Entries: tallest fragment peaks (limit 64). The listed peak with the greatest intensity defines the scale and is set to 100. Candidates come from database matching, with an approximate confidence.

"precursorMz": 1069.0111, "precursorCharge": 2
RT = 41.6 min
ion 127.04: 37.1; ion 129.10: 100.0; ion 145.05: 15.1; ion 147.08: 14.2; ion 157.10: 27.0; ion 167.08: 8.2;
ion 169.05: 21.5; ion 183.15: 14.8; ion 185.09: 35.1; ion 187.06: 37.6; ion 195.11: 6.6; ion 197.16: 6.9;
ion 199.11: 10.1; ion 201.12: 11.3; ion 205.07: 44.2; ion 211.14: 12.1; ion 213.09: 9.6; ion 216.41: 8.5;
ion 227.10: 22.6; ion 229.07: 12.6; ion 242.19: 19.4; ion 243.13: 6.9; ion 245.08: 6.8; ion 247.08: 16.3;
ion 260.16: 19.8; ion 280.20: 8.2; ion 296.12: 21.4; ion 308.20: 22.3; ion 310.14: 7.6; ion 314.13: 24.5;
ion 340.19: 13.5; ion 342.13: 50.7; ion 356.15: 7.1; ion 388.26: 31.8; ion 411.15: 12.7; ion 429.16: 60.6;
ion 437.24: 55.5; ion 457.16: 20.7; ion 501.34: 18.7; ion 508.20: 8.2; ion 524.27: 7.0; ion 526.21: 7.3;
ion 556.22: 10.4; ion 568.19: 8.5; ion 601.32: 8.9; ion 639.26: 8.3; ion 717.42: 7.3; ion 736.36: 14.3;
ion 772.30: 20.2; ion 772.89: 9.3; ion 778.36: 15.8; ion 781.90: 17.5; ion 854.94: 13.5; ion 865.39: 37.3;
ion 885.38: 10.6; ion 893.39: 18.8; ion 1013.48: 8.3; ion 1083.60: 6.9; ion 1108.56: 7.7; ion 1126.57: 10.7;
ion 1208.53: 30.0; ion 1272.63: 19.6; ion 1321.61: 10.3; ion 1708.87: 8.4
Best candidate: SPEDPPIEPEDDVTDLKLQ (confident)
Molecular formula: C92H145N21O37; Theoretical neutral mass: 2136.0110 Da; Precursor error: -1.6 ppm; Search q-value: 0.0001; Neutral mass: 2136.008 Da; Termini: one end was not made by the enzyme; Order taken from the database: S1-P2, P5-E8, P9-V13, T14-D15
Peaks accounted for: 147.08 is y1+; 157.10 is a2+; 167.08 is b2-H2O+; 185.09 is b2+; 243.13 is y2-NH3+; 260.16 is y2+; 296.12 is b3-H2O+; 308.20 is internal-PPI; 310.14 is internal-DPP; 314.13 is b3+; 340.19 is internal-PIE; 342.13 is internal-PED; 356.15 is internal-EPE; 388.26 is y3+; 411.15 is b4-H2O+; 429.16 is b4+; 437.24 is internal-PPIE; 457.16 is internal-PEDD; 501.34 is y4+; 508.20 is b5-H2O+; 556.22 is internal-PEDDV; 717.42 is y6+; 854.94 is y15++; 865.39 is b8+; 1272.63 is y11+; 1708.87 is y15+

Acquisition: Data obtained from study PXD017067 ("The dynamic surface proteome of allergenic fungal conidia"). Experimental condition: organism: Alternaria alternata; material: resting conidia. Proteolysis: trypsin. MS instrument: Q Exactive.